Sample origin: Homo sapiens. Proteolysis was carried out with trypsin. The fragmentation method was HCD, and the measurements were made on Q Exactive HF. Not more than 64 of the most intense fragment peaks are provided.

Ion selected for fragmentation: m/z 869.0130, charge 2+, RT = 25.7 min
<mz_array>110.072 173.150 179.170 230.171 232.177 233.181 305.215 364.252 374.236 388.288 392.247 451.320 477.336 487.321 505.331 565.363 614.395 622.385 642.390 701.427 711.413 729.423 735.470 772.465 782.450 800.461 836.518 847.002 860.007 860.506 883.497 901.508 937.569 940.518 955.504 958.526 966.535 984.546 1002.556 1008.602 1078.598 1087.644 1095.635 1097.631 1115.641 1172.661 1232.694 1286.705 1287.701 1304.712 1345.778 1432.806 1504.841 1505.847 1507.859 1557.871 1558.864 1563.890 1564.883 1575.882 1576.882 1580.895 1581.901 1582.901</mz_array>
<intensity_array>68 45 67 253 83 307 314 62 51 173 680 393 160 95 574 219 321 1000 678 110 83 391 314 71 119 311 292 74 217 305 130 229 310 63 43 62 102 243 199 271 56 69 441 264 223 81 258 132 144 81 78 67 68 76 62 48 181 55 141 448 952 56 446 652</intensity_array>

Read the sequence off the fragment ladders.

The 2+ precursor ion, m/z 869.0130, has neutral mass 1736.011 Da.

Stepping through the y ions from the C-terminus, beginning from water plus a proton (19.018):
y1 451.320: +432.302 = K(+304.21)
y2 565.363: +114.043 = N
y3 622.385: +57.022 = G
y4 735.470: +113.085 = L/I
y5 836.518: +101.048 = T
y6 937.569: +101.051 = T
y7 1008.602: +71.033 = A
y8 1095.635: +87.033 = S
y9 1232.694: +137.059 = H
y10 1345.778: +113.084 = L/I
Last y ion to MH+: 391.24 = S with the terminal +304.21

The b series is read from the N-terminus and starts from a proton (1.007):
b1 392.247: +391.240 = S with the terminal +304.21
b2 505.331: +113.084 = L/I
b3 642.390: +137.059 = H
b4 729.423: +87.033 = S
b5 800.461: +71.038 = A
b6 901.508: +101.047 = T
b7 1002.556: +101.048 = T
b8 1115.641: +113.085 = L/I
b9 1172.661: +57.020 = G
b10 1286.705: +114.044 = N
From: last b ion; to: whole peptide (MH+ - H2O); difference: 432.30 = K(+304.21)

The matching peptide is [TMTpro]-SLHSATTIGNK[TMTpro]; 1736.008 Da is its calculated mass. Telling L from I takes more than these masses.

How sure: near certain, 99%
Peak labels:
Imm-H	110.072
whole tag	305.215
a1	364.252
b1	392.247
y1	451.320
a2	477.336
b2-18	487.321
b2	505.331
y2	565.363
a3	614.395
y3	622.385
b3	642.390
a4	701.427
b4-18	711.413
b4	729.423
y4	735.470
a5	772.465
b5-18	782.450
b5	800.461
y5	836.518
prec-18(2+)	860.007
prec-17(2+)	860.506
b6-18	883.497
b6	901.508
y6	937.569
b7-18	984.546
b7	1002.556
y7	1008.602
y8-17	1078.598
a8	1087.644
y8	1095.635
b8-18	1097.631
b8	1115.641
b9	1172.661
y9	1232.694
b10	1286.705
b10+i	1287.701
y10	1345.778